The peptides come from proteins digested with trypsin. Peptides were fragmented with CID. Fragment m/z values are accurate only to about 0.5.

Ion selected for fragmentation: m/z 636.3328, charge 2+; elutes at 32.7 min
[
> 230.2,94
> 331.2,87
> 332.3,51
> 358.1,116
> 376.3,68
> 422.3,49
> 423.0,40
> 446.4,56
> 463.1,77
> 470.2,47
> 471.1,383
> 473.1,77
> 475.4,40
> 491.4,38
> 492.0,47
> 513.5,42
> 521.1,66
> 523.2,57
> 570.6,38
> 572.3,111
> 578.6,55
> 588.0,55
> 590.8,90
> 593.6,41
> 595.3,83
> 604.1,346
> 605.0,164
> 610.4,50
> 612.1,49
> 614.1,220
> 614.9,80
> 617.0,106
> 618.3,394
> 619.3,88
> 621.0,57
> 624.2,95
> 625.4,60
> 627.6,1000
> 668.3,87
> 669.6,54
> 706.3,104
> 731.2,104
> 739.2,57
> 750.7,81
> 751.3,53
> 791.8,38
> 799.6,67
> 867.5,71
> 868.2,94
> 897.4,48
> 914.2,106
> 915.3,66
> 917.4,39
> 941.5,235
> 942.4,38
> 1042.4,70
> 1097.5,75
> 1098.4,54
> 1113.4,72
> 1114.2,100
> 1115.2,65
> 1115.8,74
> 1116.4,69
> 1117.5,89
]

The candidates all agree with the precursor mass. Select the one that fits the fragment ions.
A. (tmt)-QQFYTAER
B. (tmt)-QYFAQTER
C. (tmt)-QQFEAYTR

(B)
Matches (b and y ions) = 4 for A, 10 for B and 3 for C.

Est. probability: 98%
Fragment annotation:
358.1  b1
521.1  b2
604.1  y5
605.0  y5 M+1
627.6  prec-H2O^2
668.3  b3
739.2  b4
751.3  y6
867.5  b5
914.2  y7
915.3  y7 M+1
1097.5  b7
1098.4  b7 M+1